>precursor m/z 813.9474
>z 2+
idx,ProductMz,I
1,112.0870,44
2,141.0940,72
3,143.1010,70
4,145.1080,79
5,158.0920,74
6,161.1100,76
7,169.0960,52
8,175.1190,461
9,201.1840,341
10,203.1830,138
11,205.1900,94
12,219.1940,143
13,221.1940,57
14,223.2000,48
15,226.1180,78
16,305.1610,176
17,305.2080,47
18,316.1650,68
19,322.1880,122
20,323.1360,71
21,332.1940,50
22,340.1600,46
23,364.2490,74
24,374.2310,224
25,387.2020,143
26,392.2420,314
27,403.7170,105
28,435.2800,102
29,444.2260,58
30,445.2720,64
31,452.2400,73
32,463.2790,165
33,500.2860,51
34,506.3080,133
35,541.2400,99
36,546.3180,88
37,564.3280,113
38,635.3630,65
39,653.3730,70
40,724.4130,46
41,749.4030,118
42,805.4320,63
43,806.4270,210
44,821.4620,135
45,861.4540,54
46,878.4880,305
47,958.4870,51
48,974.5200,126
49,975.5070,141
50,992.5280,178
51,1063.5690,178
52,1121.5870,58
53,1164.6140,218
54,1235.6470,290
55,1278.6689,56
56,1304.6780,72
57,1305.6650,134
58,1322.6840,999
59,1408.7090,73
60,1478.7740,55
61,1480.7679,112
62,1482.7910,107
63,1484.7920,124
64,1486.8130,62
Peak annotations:
175.1190  y1
322.1880  y2
506.3080  y4
653.3730  y5
724.4130  y6
821.4620  y7
878.4880  y8
992.5280  y9
1063.5690  y10
1164.6140  y11
1235.6470  y12
392.2420  b1
463.2790  b2
564.3280  b3
635.3630  b4
749.4030  b5
806.4270  b6
974.5200  b8
1121.5870  b9
158.0920  y1-NH3
305.1610  y2-NH3
861.4540  y8-NH3
975.5070  y9-NH3
445.2720  b2-H2O
546.3180  b3-H2O
364.2490  a1
805.4320  precursor-NH3^2
169.0960  PA internal
226.1180  GPA internal
316.1650  PAF internal
332.1940  FAI internal
340.1600  ANGP internal
387.2020  PAFA internal
500.2860  PAFAI internal
112.0870  immonium R-NH3
Candidates:
  (+304.21)-SATANGPAFAIFR (confidence 0.99)
Mods: an iTRAQ 8-plex tag on the N-terminus
Formula: C67[13C]7H115N20[15N]O20
Precursor error: -1.8 ppm
Intensity explained: 55%
Bond coverage: 11 of 12
Protein's organism: Phaeodactylum tricornutum
Order taken from the database: A10-I11

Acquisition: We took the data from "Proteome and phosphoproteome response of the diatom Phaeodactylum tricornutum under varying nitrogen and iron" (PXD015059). Origin (species): Phaeodactylum tricornutum. Conditions of this sample: material: cells. Protein digestion was performed with trypsin. Run on LTQ Orbitrap Velos.